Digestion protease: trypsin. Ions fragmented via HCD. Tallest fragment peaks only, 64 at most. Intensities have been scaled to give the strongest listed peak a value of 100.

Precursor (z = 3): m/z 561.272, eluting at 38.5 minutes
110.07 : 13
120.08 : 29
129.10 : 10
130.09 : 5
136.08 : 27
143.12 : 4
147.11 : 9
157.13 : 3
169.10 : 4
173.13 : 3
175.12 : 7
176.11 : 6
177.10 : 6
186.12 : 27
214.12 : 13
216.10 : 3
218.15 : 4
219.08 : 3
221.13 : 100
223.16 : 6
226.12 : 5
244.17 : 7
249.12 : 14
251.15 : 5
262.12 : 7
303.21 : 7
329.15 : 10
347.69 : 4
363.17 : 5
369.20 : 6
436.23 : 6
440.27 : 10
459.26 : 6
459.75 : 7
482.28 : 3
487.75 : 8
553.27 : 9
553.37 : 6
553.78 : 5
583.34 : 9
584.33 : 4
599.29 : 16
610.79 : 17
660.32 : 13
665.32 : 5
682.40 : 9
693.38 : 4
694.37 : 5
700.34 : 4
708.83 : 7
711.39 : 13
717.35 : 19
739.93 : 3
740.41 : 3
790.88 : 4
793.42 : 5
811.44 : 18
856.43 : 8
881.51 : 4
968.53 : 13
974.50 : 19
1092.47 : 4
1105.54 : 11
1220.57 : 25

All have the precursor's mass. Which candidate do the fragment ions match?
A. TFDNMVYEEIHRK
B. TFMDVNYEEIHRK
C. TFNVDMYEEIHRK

Option C. Matched ions (b and y): 10 for A, 10 for B and 15 for C.

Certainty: very high
Ion assignments: 147.11: y1 | 303.21: y2 | 440.27: y3 | 682.40: y5 | 811.44: y6 | 974.50: y7 | 487.75: y7(2+) | 1105.54: y8 | 1220.57: y9 | 610.79: y9(2+) | 660.32: y10(2+) | 717.35: y11(2+) | 790.88: y12(2+) | 249.12: b2 | 363.17: b3 | 129.10: y1-H2O | 130.09: y1-NH3 | 708.83: y11-NH3(2+) | 221.13: a2 | 186.12: internal-NV-CO | 214.12: internal-NV | 262.12: internal-FN | 329.15: internal-NVD | 110.07: immonium H | 120.08: immonium F | 136.08: immonium Y
Another precursor seems to contribute: HIANYISGIQTIGHR, charge 3, m/z 560.64; its peaks: 175.12: y1 | 251.15: b2 | 369.20: y3 | 436.23: b4 | 482.28: y4 | 583.34: y5 | 599.29: b5 | 711.39: y6 | 856.43: b8 | 968.53: y9